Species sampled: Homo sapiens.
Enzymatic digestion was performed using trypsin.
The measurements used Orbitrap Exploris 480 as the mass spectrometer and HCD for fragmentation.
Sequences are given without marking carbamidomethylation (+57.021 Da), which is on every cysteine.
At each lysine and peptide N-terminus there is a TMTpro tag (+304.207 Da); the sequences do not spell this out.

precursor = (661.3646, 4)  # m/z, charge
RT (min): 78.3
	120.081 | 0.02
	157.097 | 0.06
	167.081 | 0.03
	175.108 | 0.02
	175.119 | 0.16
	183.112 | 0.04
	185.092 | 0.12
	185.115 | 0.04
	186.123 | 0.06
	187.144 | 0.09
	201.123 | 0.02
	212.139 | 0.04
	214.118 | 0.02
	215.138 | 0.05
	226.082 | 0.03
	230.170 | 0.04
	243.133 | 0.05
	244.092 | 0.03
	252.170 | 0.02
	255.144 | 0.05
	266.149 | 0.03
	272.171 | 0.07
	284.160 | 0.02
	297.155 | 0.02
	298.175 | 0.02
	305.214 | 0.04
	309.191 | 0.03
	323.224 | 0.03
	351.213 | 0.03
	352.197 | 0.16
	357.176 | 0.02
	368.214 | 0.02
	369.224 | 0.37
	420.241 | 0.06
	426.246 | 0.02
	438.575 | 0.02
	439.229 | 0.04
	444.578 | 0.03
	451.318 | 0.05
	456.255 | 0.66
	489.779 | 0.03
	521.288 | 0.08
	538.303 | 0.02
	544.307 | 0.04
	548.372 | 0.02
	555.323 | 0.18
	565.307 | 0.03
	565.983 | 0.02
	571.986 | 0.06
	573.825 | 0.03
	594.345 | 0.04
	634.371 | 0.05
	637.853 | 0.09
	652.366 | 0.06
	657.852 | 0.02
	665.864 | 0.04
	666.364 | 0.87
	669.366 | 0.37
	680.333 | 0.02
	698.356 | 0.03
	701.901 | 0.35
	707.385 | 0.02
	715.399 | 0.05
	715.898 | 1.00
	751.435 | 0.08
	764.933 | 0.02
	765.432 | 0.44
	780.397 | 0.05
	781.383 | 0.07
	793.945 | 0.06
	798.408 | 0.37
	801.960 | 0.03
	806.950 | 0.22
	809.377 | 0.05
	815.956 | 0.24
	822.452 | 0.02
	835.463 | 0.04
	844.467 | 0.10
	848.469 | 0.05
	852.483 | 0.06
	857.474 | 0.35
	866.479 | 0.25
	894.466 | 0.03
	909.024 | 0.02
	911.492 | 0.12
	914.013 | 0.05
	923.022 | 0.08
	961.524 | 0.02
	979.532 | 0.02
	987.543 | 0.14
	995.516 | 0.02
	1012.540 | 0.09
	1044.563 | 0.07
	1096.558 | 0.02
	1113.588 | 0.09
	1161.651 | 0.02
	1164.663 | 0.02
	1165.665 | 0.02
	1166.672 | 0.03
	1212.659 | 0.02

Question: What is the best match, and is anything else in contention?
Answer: DTLTSRPAQGVVTTLENVSPPR
Estimated confidence: 99%

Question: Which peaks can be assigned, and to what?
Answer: {"157.10": "internal GV", "167.08": "internal SP-H2O", "175.12": "y1", "183.11": "internal VT-H2O", "185.09": "internal SP", "185.12": "y3++", "186.12": "internal NV-CO", "187.14": "internal TL-CO", "201.12": "internal VT", "214.12": "internal NV", "215.14": "internal TL", "226.08": "internal EN-H2O", "243.13": "internal LE", "244.09": "internal EN", "255.14": "y2-NH3", "266.15": "internal VSP-H2O", "272.17": "y2", "284.16": "internal VSP", "297.16": "internal PAQ", "305.21": "intact tag", "351.21": "y3-H2O", "352.20": "y3-NH3", "357.18": "internal LEN", "369.22": "y3", "420.24": "b1", "439.23": "y4-NH3", "456.26": "y4", "489.78": "b6++", "521.29": "b2", "538.30": "b7++", "555.32": "y5", "565.31": "b8-NH3++", "573.83": "b8++", "634.37": "b3", "637.85": "b9++", "657.85": "b10-NH3++", "666.36": "b10++", "669.37": "y6", "707.39": "b11-NH3++", "715.90": "b11++", "765.43": "b12++", "780.40": "y7-H2O", "781.38": "y7-NH3", "798.41": "y7", "806.95": "b13-H2O++", "815.96": "b13++", "822.45": "b5", "857.47": "b14-H2O++", "866.48": "b14++", "894.47": "y8-NH3", "911.49": "y8", "914.01": "b15-H2O++", "923.02": "b15++", "961.52": "b6-NH3", "987.54": "b16++", "995.52": "y9-NH3", "1012.54": "y9", "1044.56": "b17++", "1096.56": "y10-NH3", "1113.59": "y10", "1212.66": "y11"}

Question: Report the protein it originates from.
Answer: Fibronectin (FN1, P02751), residues 1888 to 1909.

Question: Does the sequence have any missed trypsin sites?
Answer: There are none.

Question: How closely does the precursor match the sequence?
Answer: Error -2.5 ppm vs. calculated m/z 661.3663.

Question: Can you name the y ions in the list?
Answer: y1, y2, y3, y4, y5, y6, y7, y8, y9, y10 and y11.